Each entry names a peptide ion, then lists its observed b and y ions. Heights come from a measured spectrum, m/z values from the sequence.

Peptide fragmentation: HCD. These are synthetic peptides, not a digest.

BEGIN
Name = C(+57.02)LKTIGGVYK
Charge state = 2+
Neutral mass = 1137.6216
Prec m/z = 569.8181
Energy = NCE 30
147.1128;53 [y1]
274.1220;35 [b2]
310.1761;66 [y2]
365.6995;2 [b7²⁺]
402.2169;10 [b3]
409.2445;3 [y3]
433.2607;27 [y8²⁺]
466.2660;3 [y4]
489.8028;11 [y9²⁺]
503.2646;11 [b4]
523.2875;36 [y5]
616.3487;7 [b5]
636.3715;29 [y6]
673.3702;3 [b6]
730.3916;13 [b7]
737.4192;95 [y7]
829.4600;44 [b8]
865.5142;100 [y8]
978.5983;6 [y9]
992.5234;12 [b9]
END

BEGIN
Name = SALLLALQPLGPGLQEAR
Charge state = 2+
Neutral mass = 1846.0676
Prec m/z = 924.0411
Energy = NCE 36
159.0764;7 [b2]
175.1190;6 [y1]
246.1561;11 [y2]
272.1605;47 [b3]
375.1987;2 [y3]
385.2445;22 [b4]
498.3286;6 [b5]
503.2572;2 [y4]
519.2905;1 [y10²⁺]
569.3657;12 [b6]
616.3413;1 [y5]
673.3628;1 [y6]
682.4498;1 [b7]
770.4155;10 [y7]
827.4370;14 [y8]
940.5211;4 [y9]
1037.5739;100 [y10]
1165.6324;17 [y11]
1278.7164;20 [y12]
1349.7535;18 [y13]
1462.8376;6 [y14]
1575.9218;1 [y15]
END

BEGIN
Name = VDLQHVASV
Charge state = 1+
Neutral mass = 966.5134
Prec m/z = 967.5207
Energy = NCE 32
215.1026;4 [b2]
328.1867;8 [b3]
456.2453;14 [b4]
512.2827;28 [y5]
593.3042;100 [b5]
692.3726;73 [b6]
753.4254;5 [y7]
763.4097;29 [b7]
850.4418;9 [b8]
END

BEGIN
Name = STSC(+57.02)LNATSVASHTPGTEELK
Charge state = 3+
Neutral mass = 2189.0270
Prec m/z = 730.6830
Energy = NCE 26
147.1128;4 [y1]
189.0870;24 [b2]
260.1969;5 [y2]
678.3437;5 [y13²⁺]
709.3224;6 [b14²⁺]
728.8676;27 [y14²⁺]
764.3861;29 [y15²⁺]
773.4039;23 [y7]
821.4076;100 [y16²⁺]
874.4517;7 [y8]
877.9496;75 [y17²⁺]
957.9649;32 [y18²⁺]
1001.4810;90 [y19²⁺]
1098.5426;5 [y10]
END

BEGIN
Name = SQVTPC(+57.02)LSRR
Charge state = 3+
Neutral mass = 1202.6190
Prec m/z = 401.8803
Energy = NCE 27
175.1190;5 [y1]
216.0979;23 [b2]
315.1663;2 [b3]
346.1870;1 [y5²⁺]
394.7134;33 [y6²⁺]
418.2521;1 [y3]
445.2373;35 [y7²⁺]
494.7715;100 [y8²⁺]
531.3362;1 [y4]
558.8008;4 [y9²⁺]
691.3668;1 [y5]
788.4196;2 [y6]
END

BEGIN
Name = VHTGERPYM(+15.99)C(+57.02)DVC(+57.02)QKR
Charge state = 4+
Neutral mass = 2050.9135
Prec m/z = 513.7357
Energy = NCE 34
175.1190;46 [y1]
237.1346;100 [b2]
296.1552;18 [y4²⁺]
303.2139;16 [y2]
345.6894;43 [y5²⁺]
431.2725;29 [y3]
510.2321;9 [y11³⁺]
544.2531;13 [b9²⁺]
556.7359;9 [y8²⁺]
572.2535;20 [y13³⁺]
591.3032;89 [y4]
605.9360;39 [y14³⁺]
681.7819;10 [b11²⁺]
690.3716;25 [y5]
731.3161;8 [b12²⁺]
805.3985;13 [y6]
857.8765;20 [y13²⁺]
965.4291;9 [y7]
END